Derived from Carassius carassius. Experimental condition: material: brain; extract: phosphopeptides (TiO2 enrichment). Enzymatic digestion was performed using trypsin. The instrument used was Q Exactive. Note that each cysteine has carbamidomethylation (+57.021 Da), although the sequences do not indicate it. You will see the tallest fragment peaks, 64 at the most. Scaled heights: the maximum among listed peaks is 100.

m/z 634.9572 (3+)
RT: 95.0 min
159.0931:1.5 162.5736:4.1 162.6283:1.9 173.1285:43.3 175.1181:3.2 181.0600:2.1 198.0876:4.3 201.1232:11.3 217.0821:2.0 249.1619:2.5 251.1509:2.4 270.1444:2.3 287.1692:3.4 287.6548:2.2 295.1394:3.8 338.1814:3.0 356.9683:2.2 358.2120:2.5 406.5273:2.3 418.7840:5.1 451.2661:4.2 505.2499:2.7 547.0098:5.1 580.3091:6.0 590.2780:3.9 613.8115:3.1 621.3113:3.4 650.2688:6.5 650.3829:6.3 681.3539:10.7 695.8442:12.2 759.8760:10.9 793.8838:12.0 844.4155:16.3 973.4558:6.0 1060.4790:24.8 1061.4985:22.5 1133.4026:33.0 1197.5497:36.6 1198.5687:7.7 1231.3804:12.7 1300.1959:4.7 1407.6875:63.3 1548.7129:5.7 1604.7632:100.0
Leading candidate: SLS(ph)QPLHSEYTELYR
ID confidence: fairly high
Lower-ranked matches: -
Mods: phosphorylation on S3
Formula: C81H124N21O30P
Calculated monoisotopic mass: 1901.8561 Da
Error: -3.3 ppm
Explained intensity: 65%
Bonds covered: 11 of 14
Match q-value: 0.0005
Order not fixed by the main ion series: S1-L2, S3-Q4, P5-L6
Explained peaks: a2 = 173.1285, y1 = 175.1181, b2 = 201.1232, int SE = 217.0821, int LH = 251.1509, b3-H3PO4 = 270.1444, y2 = 338.1814, y3 = 451.2661, y4 = 580.3091, y9-H2O 2+ = 590.2780, y5 = 681.3539, y6 = 844.4155, y7 = 973.4558, y8 = 1060.4790, y9 = 1197.5497, y11 = 1407.6875, y13-H3PO4 = 1604.7632